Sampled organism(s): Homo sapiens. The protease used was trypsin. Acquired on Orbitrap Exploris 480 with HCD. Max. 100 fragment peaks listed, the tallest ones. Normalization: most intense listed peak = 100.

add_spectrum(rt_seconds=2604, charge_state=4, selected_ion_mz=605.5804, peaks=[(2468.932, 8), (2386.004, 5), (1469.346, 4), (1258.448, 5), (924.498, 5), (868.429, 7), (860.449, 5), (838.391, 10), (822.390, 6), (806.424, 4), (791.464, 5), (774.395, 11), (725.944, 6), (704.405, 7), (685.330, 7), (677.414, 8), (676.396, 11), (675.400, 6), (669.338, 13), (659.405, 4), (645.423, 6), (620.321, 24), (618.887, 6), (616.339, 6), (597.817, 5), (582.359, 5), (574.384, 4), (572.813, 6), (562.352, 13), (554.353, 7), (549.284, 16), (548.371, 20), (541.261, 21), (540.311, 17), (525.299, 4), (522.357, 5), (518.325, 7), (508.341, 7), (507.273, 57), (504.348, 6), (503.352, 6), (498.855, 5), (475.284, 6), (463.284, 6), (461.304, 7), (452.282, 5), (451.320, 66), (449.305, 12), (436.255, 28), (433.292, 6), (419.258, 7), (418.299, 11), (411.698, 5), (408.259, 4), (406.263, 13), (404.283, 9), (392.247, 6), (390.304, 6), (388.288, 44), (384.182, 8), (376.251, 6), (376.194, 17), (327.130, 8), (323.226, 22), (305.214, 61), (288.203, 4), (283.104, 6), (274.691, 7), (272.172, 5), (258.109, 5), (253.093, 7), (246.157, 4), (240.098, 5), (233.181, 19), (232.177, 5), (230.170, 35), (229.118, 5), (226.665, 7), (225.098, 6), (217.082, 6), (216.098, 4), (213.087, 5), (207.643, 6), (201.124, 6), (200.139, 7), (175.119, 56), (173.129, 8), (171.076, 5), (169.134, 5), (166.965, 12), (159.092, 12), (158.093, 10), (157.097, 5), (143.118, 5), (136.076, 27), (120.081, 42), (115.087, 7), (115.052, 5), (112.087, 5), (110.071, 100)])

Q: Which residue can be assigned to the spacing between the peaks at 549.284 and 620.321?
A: Here the gap is 71.037, a match for alanine (A) with its residue mass of 71.037.

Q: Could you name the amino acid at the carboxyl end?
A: Lysine [K].

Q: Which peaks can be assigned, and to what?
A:
imm H 110.07
intact tag 305.21
a1 406.26
y1 451.32
y3²⁺ 498.86
b2 549.28
y5²⁺ 618.89
b3 620.32
y6²⁺ 676.40
y7²⁺ 725.94
b5-CH4SO 774.40
y8²⁺ 791.46
b5 838.39

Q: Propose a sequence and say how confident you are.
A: [TMTpro]-EDAM[Oxidation]AMVDHCLK[TMTpro]K[TMTpro]
Assignment confidence: very likely, 95%

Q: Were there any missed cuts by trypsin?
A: missed=1; after K12.

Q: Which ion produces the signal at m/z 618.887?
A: The annotation at m/z 618.887 is y5²⁺, which stands for the last 5 residues (HCLKK), charge 2+.

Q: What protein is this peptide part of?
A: Matrin-3 (MATR3, P43243), residues 543 to 555.

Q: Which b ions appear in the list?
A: b2, b3 and b5.